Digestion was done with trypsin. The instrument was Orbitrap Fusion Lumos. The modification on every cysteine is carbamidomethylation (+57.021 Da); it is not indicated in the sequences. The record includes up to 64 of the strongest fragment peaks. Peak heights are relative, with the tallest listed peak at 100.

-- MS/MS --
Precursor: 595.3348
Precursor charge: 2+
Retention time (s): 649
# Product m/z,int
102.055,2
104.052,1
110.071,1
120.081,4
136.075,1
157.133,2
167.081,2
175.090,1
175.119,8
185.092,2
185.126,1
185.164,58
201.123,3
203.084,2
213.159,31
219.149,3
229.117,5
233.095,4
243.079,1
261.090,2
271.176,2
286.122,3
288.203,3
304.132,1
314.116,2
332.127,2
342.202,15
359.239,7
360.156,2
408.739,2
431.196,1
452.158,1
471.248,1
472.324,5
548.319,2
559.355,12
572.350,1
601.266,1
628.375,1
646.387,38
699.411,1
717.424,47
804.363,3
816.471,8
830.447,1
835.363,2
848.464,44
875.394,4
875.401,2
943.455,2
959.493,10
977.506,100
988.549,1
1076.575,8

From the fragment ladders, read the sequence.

The neutral mass of the precursor (m/z 595.3348, 2+) is 1188.655 Da.

The y series is read from the C-terminus and starts from water plus a proton (19.018):
y1 175.119: +156.101 = R
y2 288.203: +113.084 = L/I
y3 359.239: +71.036 = A
y4 472.324: +113.085 = L/I
y5 559.355: +87.031 = S
y6 646.387: +87.032 = S
y7 717.424: +71.037 = A
y8 848.464: +131.040 = M
y9 977.506: +129.042 = E
y10 1076.575: +99.069 = V
Going from the last y ion to the whole peptide (MH+): 113.09 = L/I

We read the b series from the N-terminus, starting from a proton (1.007):
b2 213.159: +212.152 = a mass that would fit L/I + V
b3 342.202: +129.043 = E

LVEMASSLAIR is the matched peptide, and its calculated mass is 1188.654 Da. The masses do not tell L from I, so that choice is not read from the ladders.

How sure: 99%
Fragment annotation: 102.055 imm. E; 104.052 imm. M; 157.133 internal LA-28; 175.090 internal MA-28; 175.119 y1; 185.126 internal LA; 185.164 a2; 201.123 internal SL; 203.084 internal MA; 213.159 b2; 229.117 internal VE; 233.095 internal EM-28; 243.079 internal EM-18; 261.090 internal EM; 271.176 y2-17; 288.203 y2; 314.116 internal EMA-18; 332.127 internal EMA; 342.202 b3; 359.239 y3; 360.156 internal VEM; 431.196 internal VEMA; 472.324 y4; 559.355 y5; 628.375 y6-18; 646.387 y6; 699.411 y7-18; 717.424 y7; 830.447 y8-18; 848.464 y8; 959.493 y9-18; 977.506 y9; 1076.575 y10